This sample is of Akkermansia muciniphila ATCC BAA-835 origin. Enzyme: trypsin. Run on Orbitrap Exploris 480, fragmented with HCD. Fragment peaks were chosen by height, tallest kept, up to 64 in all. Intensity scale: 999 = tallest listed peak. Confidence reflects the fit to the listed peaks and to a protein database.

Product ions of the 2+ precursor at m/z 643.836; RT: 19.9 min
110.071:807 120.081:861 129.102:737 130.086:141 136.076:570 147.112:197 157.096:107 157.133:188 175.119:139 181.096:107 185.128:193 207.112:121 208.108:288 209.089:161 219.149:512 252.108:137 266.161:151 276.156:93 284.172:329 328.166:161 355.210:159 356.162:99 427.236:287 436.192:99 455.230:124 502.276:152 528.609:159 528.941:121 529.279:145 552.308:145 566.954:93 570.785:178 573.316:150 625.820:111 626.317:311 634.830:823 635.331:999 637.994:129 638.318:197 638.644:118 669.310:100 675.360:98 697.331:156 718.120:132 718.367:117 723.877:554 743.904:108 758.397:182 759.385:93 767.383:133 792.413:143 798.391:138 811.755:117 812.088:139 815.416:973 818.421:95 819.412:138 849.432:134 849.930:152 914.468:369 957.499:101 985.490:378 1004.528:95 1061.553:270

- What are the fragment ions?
  147.11 y1 +K | 284.17 y2 +H | 355.21 y3 +A | 502.28 y4 +F | 573.32 y5 +A | 758.40 y7 +NA | 815.42 y8 +G | 1061.55 y10 +FV | 529.28 b5 | 570.79 b11²⁺ | 129.10 y1-H2O | 130.09 y1-NH3 | 266.16 y2-H2O | 798.39 y8-NH3 | 208.11 b2-H2O | 209.09 b2-NH3 | 356.16 b3-NH3 | 455.23 b4-NH3 | 697.33 b7-NH3 | 767.38 b8-H2O | 985.49 b10-H2O | 634.83 parent-H2O²⁺ | 635.33 parent-NH3²⁺ | 157.10 internal-VG | 110.07 immonium H | 120.08 immonium F

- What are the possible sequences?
  QPFVGNAAFAHK 99%